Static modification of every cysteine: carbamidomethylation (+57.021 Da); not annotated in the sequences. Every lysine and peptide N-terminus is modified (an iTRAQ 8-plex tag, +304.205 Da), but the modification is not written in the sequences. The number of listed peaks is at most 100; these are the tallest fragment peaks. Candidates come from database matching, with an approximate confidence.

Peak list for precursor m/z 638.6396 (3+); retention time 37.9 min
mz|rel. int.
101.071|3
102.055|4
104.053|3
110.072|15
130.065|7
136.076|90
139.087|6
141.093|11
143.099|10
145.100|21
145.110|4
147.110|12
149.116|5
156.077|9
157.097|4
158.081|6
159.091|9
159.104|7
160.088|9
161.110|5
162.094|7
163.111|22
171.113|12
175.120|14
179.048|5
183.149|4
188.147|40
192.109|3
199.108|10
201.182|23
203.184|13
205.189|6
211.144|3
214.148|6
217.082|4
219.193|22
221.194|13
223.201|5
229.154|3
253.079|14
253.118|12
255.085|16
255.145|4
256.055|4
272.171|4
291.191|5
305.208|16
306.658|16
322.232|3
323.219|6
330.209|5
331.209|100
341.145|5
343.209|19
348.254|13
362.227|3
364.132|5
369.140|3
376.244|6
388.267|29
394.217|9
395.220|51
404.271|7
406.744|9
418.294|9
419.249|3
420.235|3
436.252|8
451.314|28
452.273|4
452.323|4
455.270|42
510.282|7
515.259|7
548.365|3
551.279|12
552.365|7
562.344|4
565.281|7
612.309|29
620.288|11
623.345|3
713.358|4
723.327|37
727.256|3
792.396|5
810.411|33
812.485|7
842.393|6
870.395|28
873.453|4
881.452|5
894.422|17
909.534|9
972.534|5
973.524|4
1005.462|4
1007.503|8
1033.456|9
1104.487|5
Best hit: MDGDFYAPTPGDAPR, probability 99%
Modified residues: only the fixed ones
Precursor error: +2.0 ppm
Explained intensity: 28%
Order not shown by the fragments: G3-D4, G11-D12
Fragment assignments: 175.120 -> y1 | 272.171 -> y2 | 343.209 -> y3 | 515.259 -> y5 | 612.309 -> y6 | 306.658 -> y6++ | 713.358 -> y7 | 810.411 -> y8 | 881.452 -> y9 | 436.252 -> b1 | 551.279 -> b2 | 723.327 -> b4 | 870.395 -> b5 | 1033.456 -> b6 | 1104.487 -> b7 | 255.145 -> y2-NH3 | 792.396 -> y8-H2O | 1005.462 -> a6 | 341.145 -> internal-PGDA | 104.053 -> imm. M | 136.076 -> imm. Y

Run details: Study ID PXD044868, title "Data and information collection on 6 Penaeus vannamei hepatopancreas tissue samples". In terms of species, the sample is from Penaeus vannamei. Sample details: material: hepatopancreas; treatment: white spot syndrome virus infection; time: 12 h post infection. The sample was digested using trypsin. The mass spectrometer used for acquisition was Q Exactive HF.